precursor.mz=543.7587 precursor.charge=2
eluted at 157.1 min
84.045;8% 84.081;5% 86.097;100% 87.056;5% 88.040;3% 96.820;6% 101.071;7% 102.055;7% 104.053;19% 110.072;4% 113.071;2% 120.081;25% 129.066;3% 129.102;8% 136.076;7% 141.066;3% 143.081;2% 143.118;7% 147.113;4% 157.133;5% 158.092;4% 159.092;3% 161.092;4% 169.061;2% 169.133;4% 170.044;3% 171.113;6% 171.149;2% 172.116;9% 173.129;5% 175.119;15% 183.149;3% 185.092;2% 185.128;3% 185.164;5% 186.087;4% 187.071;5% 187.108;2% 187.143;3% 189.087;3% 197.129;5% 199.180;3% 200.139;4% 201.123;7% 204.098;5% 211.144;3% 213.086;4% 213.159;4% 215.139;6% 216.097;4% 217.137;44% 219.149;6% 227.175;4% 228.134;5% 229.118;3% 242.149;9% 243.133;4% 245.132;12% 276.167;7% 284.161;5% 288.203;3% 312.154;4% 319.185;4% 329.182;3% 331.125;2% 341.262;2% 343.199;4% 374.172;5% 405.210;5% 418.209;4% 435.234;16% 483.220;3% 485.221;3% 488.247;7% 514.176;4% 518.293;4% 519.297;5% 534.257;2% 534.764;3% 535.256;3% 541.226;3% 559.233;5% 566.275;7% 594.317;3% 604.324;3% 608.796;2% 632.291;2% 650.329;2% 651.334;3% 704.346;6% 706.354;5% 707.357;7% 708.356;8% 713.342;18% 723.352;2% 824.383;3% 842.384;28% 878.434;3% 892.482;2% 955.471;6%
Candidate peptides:
  MLEFMPYR - high, 99%
Modified residues: none
Formula: C50H75N11O12S2
Calculated monoisotopic mass: 1085.5038 Da
Neutral mass: 1085.503 Da
Peptide ends: one end was not made by the enzyme
Identified fragments:
- E-H2O immonium, 84.05
- L/I immonium, 86.10
- E immonium, 102.06
- M immonium, 104.05
- F immonium, 120.08
- Y immonium, 136.08
- y1-NH3, 158.09
- y1, 175.12
- int. LE-CO, 215.14
- a2, 217.14
- int. LE, 243.13
- b2, 245.13
- b3, 374.17
- y3-NH3, 418.21
- y3, 435.23
- y4, 566.28
- y5, 713.34
- y6, 842.38
- y7, 955.47

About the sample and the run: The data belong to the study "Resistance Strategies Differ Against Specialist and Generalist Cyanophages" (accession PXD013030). The proteins had been digested by trypsin. Fragmentation was carried out by HCD, with Q Exactive as the instrument.